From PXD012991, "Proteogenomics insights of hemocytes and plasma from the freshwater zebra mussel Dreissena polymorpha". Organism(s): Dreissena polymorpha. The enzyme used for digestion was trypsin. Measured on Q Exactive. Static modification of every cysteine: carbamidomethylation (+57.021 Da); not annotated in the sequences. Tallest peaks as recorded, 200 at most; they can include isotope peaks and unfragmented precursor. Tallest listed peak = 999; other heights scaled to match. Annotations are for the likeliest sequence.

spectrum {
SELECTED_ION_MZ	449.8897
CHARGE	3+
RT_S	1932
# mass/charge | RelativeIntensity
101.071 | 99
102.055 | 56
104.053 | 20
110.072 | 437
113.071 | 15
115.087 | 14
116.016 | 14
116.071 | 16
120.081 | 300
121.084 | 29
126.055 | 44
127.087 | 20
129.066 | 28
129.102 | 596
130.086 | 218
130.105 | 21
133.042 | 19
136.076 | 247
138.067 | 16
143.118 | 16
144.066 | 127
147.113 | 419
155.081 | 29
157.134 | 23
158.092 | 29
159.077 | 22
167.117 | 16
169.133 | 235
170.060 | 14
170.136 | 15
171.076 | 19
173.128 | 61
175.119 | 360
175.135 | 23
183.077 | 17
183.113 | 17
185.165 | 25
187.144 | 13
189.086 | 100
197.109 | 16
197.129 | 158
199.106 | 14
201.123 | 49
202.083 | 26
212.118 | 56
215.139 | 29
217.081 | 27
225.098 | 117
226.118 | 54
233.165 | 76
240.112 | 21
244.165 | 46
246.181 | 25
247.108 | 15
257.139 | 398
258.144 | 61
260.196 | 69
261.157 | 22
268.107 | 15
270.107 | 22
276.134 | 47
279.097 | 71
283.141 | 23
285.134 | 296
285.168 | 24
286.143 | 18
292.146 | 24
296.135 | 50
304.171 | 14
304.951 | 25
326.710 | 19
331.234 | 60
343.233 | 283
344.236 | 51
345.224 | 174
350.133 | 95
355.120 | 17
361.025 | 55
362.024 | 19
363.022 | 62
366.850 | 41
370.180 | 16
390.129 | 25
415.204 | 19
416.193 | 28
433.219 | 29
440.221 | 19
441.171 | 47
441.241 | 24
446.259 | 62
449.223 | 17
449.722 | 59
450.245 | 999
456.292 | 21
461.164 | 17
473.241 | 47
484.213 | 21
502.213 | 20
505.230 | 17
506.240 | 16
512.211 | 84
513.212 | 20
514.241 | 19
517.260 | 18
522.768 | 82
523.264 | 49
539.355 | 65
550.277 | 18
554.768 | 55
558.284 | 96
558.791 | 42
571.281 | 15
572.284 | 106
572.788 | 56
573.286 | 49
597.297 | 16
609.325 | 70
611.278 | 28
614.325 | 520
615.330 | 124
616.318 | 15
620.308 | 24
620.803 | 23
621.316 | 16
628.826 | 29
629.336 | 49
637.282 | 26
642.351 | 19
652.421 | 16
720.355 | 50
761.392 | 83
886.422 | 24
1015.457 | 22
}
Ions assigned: 147.113 (y1 +K); 260.196 (y2 +I); 331.234 (y3 +A); 446.259 (y4 +D); 609.325 (y5 +Y); 522.768 (y9(2+)); 217.081 (b2 +DT); 441.171 (b4 +SH); 512.211 (b5 +A); 611.278 (b6 +V); 129.102 (y1-18); 130.086 (y1-17); 720.355 (y6-17); 189.086 (a2); 484.213 (a5); 296.135 (internal SHA); 350.133 (internal YDA); 101.071 (imm Q); 110.072 (imm H); 136.076 (imm Y); 130.105 (y1-18 isotope); 513.212 (b5 isotope); 523.264 (y9(2+) isotope)
Candidate sequences:
1) DTSHAVQYDAIK (confident)
Modifications: none; Mass error: +0.5 ppm; Organism: Dreissena polymorpha; Residues whose order the peaks leave open: D1-T2